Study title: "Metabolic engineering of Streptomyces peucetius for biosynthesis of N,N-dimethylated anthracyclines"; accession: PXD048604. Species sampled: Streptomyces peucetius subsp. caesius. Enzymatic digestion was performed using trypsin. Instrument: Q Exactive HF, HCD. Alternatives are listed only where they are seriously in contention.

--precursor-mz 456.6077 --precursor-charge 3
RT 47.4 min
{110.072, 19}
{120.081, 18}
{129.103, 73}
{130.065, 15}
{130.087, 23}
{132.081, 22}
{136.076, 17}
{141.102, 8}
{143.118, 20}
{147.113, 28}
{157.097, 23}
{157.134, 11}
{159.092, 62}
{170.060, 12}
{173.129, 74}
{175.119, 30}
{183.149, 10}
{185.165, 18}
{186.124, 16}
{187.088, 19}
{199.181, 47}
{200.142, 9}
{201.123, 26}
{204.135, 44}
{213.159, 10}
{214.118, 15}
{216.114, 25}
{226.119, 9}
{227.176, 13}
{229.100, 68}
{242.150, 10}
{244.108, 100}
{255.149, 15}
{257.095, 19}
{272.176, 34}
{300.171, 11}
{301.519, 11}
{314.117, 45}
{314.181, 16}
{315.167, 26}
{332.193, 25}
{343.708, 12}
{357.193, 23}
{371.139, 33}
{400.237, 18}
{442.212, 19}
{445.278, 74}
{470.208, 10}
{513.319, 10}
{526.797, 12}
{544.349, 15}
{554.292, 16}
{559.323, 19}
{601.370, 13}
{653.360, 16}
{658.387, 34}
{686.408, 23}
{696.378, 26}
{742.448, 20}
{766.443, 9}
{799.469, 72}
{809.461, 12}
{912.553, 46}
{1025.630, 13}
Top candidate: VGWIIGPK[Carbamidomethyl]DVVK (0.60); alternatively VGWIIGPKD[Carbamidomethyl]VVK (0.10)
What each peak is for the leading candidate: y(1) (147.11); y(3)++ (173.13); y(6) (742.45); y(7) (799.47); y(7)++ (400.24); y(8) (912.55); y(9) (1025.63); y(9)++ (513.32); b(2) (157.10); y(1)-NH3 (130.09); a(2) (129.10); int. GWI (357.19); immonium W (159.09)